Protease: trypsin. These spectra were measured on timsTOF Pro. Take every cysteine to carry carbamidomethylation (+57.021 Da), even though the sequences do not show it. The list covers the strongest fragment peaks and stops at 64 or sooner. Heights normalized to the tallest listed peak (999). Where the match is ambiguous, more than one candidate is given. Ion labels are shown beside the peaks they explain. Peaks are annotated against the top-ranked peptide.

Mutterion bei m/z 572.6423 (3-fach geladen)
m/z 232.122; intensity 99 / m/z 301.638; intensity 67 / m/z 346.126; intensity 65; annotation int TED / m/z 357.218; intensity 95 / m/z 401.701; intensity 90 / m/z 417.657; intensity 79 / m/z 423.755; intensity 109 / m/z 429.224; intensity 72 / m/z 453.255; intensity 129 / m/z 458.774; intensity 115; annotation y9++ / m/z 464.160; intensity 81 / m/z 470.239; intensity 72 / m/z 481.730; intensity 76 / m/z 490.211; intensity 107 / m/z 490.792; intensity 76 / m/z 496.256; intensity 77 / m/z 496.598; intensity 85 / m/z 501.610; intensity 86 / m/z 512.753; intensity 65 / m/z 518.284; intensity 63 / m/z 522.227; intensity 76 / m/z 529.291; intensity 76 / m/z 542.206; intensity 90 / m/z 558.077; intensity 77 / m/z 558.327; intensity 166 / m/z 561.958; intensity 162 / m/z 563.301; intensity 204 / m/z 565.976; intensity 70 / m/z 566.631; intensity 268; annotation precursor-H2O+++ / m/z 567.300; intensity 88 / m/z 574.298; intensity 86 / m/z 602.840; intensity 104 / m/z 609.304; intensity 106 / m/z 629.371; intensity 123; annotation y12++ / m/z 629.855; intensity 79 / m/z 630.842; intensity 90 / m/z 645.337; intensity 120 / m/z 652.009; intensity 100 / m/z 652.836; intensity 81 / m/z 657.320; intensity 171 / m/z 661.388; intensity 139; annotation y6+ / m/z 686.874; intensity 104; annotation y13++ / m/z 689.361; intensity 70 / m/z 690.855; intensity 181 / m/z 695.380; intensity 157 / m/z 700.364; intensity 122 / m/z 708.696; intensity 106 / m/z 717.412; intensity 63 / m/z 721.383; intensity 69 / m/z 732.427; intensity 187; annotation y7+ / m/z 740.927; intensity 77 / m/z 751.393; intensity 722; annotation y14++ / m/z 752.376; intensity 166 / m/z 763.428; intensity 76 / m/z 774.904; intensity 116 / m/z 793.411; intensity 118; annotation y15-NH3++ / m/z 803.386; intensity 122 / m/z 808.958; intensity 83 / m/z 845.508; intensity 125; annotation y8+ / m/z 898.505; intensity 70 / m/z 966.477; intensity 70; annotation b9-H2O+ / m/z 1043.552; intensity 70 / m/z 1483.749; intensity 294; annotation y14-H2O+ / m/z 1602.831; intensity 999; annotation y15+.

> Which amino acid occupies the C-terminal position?
K, lysine.

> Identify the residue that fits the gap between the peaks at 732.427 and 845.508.
Spacing 113.081 -> leucine or isoleucine (L/I), residue mass 113.084.

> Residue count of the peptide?
A total of 16 residues.

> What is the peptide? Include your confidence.
1) ITEDNVQAIALGTDKK	99%

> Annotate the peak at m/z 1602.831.
m/z 1602.831, ion y15+, the last 15 residues (TEDNVQAIALGTDKK), charge 1+.

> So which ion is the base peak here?
The ion at m/z 1602.831 is y15+, corresponding to the last 15 residues (TEDNVQAIALGTDKK), charge 1+.